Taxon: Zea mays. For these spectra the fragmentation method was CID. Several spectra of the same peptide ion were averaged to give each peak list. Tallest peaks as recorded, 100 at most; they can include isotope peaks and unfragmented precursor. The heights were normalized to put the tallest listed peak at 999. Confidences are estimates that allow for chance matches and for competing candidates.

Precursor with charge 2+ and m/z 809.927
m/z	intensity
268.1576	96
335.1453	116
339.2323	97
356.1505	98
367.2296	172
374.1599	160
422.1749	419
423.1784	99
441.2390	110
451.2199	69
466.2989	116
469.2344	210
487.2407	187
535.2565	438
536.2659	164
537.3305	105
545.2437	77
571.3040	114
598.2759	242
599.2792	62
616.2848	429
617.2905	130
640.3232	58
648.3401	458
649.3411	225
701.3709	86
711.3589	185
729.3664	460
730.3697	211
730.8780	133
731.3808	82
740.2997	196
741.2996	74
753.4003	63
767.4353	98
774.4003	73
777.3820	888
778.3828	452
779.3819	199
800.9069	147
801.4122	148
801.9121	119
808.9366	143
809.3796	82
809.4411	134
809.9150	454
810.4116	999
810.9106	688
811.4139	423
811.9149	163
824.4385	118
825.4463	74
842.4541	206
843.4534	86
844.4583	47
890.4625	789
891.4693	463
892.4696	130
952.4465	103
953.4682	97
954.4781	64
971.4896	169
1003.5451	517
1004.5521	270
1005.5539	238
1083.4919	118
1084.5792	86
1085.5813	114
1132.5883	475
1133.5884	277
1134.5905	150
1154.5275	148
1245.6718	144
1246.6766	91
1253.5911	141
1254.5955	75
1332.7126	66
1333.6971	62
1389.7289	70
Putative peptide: ASAGSLELIELLSC(cam)R
Confidence: 99%
Elemental formula: C68H119N19O24S; Cleavages seen: 12 of 14
Assigned peaks:
y6 777.38
y7 890.46
y8 1003.55
y9 1132.59
y7 isotope 891.47
b8 729.37
y5 648.34
prec^2 809.92
y6 isotope 778.38
y4 535.26
b7 616.28
y3 422.17
y9 isotope 1133.59
y8 isotope 1004.55
b7-H2O 598.28
y8 2nd isotope 1005.55
y5 isotope 649.34
b8 isotope 730.37
b6-H2O 469.23
b9 842.45
y6 2nd isotope 779.38
b6 487.24
b8-H2O 711.36
b10 971.49
y4 isotope 536.27
b5 374.16
y9 2nd isotope 1134.59
prec-H2O^2 isotope 801.41
prec-H2O^2 800.91
y10 1245.67
b7 isotope 617.29
y7 2nd isotope 892.47
prec-H2O^2 2nd isotope 801.91
b9-H2O 824.44
y2 335.15
b11 isotope 1085.58
y3 isotope 423.18
b5-H2O 356.15
y10 isotope 1246.68
b11 1084.58
b9 isotope 843.45
a8 701.37
b8 2nd isotope 731.38
b9-H2O isotope 825.45
y14^2 774.40
y12 1389.73
y11 1332.71
b7-H2O isotope 599.28
y11 isotope 1333.70
b9 2nd isotope 844.46